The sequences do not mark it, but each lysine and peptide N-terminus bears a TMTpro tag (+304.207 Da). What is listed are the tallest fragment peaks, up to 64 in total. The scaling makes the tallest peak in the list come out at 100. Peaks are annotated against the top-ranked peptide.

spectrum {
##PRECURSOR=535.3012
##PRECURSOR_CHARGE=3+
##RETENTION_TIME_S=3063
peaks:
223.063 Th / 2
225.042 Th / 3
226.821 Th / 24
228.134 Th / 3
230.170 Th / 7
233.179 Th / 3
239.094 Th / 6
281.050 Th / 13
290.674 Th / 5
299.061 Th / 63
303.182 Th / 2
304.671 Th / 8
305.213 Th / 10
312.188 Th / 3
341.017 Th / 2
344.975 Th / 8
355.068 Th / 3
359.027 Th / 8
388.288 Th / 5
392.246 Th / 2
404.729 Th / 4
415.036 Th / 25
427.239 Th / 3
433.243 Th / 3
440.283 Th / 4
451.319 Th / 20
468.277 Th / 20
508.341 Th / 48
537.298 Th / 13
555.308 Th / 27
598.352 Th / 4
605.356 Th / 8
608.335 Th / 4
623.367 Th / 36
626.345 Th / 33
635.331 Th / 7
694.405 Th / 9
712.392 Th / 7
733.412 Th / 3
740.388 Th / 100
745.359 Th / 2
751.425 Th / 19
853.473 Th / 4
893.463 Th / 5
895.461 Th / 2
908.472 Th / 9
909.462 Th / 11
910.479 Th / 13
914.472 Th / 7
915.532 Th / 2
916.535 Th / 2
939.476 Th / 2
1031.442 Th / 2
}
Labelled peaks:
451.319: y1 +K
508.341: y2 +G
623.367: y3 +N[+0.9840]
312.188: y3^2
694.405: y4 +A
751.425: y5 +G
468.277: b1 +Y
555.308: b2 +S
626.345: b3 +A
740.388: b4 +N
853.473: b5 +L
605.356: y3-18
537.298: b2-18
608.335: b3-18
893.463: b6-17
440.283: a1
598.352: a3
712.392: a4
228.134: NL internal
305.213: cleaved tag
Proposed peptide: YSANLGAN[+0.9840]GK
Estimated probability: 99%
Mods: deamidation on N8; Formula: C58[13C]14H116N14[15N]4O22; Calculated monoisotopic mass: 1602.8863 Da; Mass error: -2.8 ppm; Explained intensity: 59%; Bonds covered: 9 of 9; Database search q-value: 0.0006; Measured neutral mass: 1602.882 Da; Residues the ladder does not order: none

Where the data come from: Digestion enzyme: trypsin. Data were collected on Orbitrap Fusion Lumos.